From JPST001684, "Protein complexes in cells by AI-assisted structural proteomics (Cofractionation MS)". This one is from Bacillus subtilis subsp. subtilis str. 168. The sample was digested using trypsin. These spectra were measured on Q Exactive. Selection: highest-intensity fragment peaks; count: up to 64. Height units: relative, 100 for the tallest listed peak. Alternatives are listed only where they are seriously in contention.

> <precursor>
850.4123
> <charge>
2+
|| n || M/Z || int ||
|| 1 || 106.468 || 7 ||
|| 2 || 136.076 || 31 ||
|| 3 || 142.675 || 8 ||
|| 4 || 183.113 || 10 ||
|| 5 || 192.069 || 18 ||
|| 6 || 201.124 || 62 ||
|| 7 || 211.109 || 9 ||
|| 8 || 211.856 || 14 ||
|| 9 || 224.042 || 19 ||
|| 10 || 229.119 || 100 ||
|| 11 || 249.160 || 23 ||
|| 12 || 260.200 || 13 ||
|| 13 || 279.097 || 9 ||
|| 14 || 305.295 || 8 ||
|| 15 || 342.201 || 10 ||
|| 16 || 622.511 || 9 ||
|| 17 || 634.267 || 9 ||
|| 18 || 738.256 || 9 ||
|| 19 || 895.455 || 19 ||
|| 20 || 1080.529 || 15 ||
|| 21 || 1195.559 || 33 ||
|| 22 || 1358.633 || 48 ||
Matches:
#1 EVIYDNATNEQYLK	0.90
Molecular formula: C75H114N18O27
Error: -0.0 ppm
Matched intensity: 72%
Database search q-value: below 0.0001
Source protein: Probable ABC transporter extracellular-binding protein YckB (yckB, P42400)
Protein positions: 178-191
Species: Bacillus subtilis
Neutral mass: 1698.810 Da
Ions assigned: 229.12 [b2], 201.12 [a2], 1358.63 [y11], 1195.56 [y10], 136.08 [Y immonium], 895.46 [y7], 1080.53 [y9], 260.20 [y2], 342.20 [b3], 279.10 [int(YD)], 211.11 [b2-H2O]